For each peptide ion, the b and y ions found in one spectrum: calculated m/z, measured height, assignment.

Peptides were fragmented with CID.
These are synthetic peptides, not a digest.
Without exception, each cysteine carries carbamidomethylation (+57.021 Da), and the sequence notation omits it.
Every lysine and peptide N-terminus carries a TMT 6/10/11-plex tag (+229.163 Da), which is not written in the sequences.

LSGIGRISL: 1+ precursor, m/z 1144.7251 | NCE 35
-----
343.254:9 <b1>
430.286:20 <b2>
487.308:31 <b3>
488.319:3 <y4>
545.341:7 <y5>
600.392:57 <b4>
657.413:23 <b5>
658.425:8 <y6>
715.446:22 <y7>
802.478:35 <y8>
813.514:100 <b6>
926.598:23 <b7>
1013.630:95 <b8>
-----

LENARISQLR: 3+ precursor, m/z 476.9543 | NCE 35
-----
175.119:19 <y1>
252.150:1 <y4²⁺>
288.203:5 <y2>
308.692:5 <y5²⁺>
343.254:19 <b1>
386.743:5 <y6²⁺>
407.243:36 <b5²⁺>
416.262:9 <y3>
422.262:6 <y7²⁺>
463.785:4 <b6²⁺>
472.297:14 <b2>
479.283:3 <y8²⁺>
503.294:48 <y4>
507.301:10 <b7²⁺>
543.804:10 <y9²⁺>
571.330:100 <b8²⁺>
586.340:27 <b3>
616.378:50 <y5>
627.872:90 <b9²⁺>
657.377:13 <b4>
1141.653:2 <b8>
-----

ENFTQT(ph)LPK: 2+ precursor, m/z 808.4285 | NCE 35
-----
359.213:6 <b1>
376.276:25 <y1>
473.256:100 <b2>
586.413:56 <y3>
620.324:19 <b3>
629.326:2 <y8²⁺>
721.372:11 <b4>
767.427:10 <y4>
849.430:16 <b5>
895.485:2 <y5>
996.533:6 <y6>
1143.528:6 <b7>
1240.581:6 <b8>
1257.644:4 <y8>
-----

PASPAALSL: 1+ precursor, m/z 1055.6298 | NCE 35
-----
398.260:15 <b2>
485.292:39 <b3>
571.345:5 <y6>
582.345:2 <b4>
653.382:29 <b5>
658.377:1 <y7>
724.419:73 <b6>
837.503:100 <b7>
924.535:51 <b8>
-----

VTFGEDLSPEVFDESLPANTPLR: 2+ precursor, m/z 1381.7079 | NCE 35
-----
430.286:6 <b2>
486.303:2 <y4>
577.355:7 <b3>
600.346:1 <y5>
634.376:7 <b4>
671.383:2 <y6>
763.419:17 <b5>
768.436:46 <y7>
878.446:100 <b6>
881.520:8 <y8>
968.552:27 <y9>
991.530:34 <b7>
1078.562:54 <b8>
1097.595:82 <y10>
1212.622:14 <y11>
1304.657:14 <b10>
1359.690:24 <y12>
1403.726:9 <b11>
1458.759:18 <y13>
1550.794:5 <b12>
1587.801:4 <y14>
1665.821:38 <b13>
1684.854:69 <y15>
1771.886:31 <y16>
1794.864:9 <b14>
1881.896:4 <b15>
1884.970:44 <y17>
1994.980:14 <b16>
1999.997:7 <y18>
-----

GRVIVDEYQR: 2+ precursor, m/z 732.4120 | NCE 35
-----
287.192:1 <b1>
435.274:11 <b6²⁺>
443.293:5 <b2>
466.241:21 <y3>
499.795:3 <b7²⁺>
542.361:2 <b3>
581.327:3 <b8²⁺>
589.320:3 <y9²⁺>
595.283:86 <y4>
645.356:12 <b9²⁺>
655.445:5 <b4>
710.310:8 <y5>
754.514:5 <b5>
809.379:2 <y6>
869.541:100 <b6>
922.463:4 <y7>
998.583:12 <b7>
1021.531:5 <y8>
1161.646:3 <b8>
1177.632:3 <y9>
1289.705:12 <b9>
-----

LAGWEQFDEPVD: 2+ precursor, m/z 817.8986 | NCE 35
-----
330.166:42 <y3>
343.254:47 <b1>
414.291:5 <b2>
459.209:11 <y4>
574.235:16 <y5>
657.392:16 <b4>
721.304:16 <y6>
786.435:95 <b5>
849.362:11 <y7>
914.493:26 <b6>
1061.562:21 <b7>
1176.589:16 <b8>
1292.543:89 <y11>
1305.631:100 <b9>
-----

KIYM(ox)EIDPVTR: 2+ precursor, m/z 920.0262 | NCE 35
-----
472.288:100 <y4>
587.428:4 <b1>
684.386:3 <b7²⁺>
700.399:7 <y6>
1139.540:3 <y9>
1252.624:3 <y10>
1367.765:79 <b7>
-----

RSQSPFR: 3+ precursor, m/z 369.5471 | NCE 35
-----
175.119:33 <y1>
193.639:9 <b1²⁺>
210.124:14 <y3²⁺>
237.155:7 <b2²⁺>
253.640:6 <y4²⁺>
301.185:9 <b3²⁺>
317.669:4 <y5²⁺>
322.187:23 <y2>
344.701:38 <b4²⁺>
361.185:23 <y6²⁺>
393.227:10 <b5²⁺>
419.240:59 <y3>
466.761:100 <b6²⁺>
473.303:12 <b2>
506.272:23 <y4>
601.362:2 <b3>
634.331:2 <y5>
721.363:2 <y6>
-----

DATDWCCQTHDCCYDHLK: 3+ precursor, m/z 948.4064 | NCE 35
-----
376.276:60 <y1>
489.360:40 <y2>
626.419:80 <y3>
632.309:100 <b4>
738.832:40 <y9²⁺>
741.446:40 <y4>
810.324:60 <b11²⁺>
818.388:80 <b5>
890.340:40 <b12²⁺>
904.509:100 <y5>
978.419:20 <b6>
1064.540:20 <y6>
1106.455:100 <y14²⁺>
1109.400:100 <b15²⁺>
1177.930:40 <b16²⁺>
1224.570:40 <y7>
1266.508:20 <b8>
1339.597:20 <y8>
-----